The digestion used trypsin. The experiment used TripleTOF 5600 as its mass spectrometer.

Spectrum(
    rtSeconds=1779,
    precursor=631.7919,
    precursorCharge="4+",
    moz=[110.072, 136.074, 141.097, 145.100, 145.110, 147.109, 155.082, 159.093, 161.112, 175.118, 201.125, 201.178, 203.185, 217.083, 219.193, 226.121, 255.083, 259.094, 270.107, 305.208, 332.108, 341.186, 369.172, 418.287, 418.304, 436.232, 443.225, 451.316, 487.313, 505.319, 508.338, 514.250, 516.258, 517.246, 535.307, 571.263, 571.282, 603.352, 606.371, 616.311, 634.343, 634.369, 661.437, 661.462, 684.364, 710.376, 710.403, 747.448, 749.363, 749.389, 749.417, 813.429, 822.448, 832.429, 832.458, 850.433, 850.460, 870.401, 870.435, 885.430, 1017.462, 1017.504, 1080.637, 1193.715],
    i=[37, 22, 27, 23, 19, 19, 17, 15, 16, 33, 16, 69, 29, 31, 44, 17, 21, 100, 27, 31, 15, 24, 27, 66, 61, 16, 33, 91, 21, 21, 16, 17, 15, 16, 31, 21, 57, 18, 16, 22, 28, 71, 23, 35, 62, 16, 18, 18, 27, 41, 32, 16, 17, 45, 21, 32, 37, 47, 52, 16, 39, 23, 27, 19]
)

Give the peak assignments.
175.118 y1, 443.225 y3, 514.250 y4, 571.282 y5, 684.364 y6, 870.435 y8, 1017.504 y9, 418.304 b1, 505.319 b2, 634.369 b3, 749.389 b4, 850.433 b5, 487.313 b2-H2O, 832.429 b5-H2O, 606.371 a3, 822.448 a5, 332.108 int(SED), 110.072 imm H

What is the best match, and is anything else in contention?
#1 (itraq8)-LSEDTVEADDQFGELGAHMR (confident, 99%)

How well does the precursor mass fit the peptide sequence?
The m/z calculates to 631.8036, so the error is -18.6 ppm.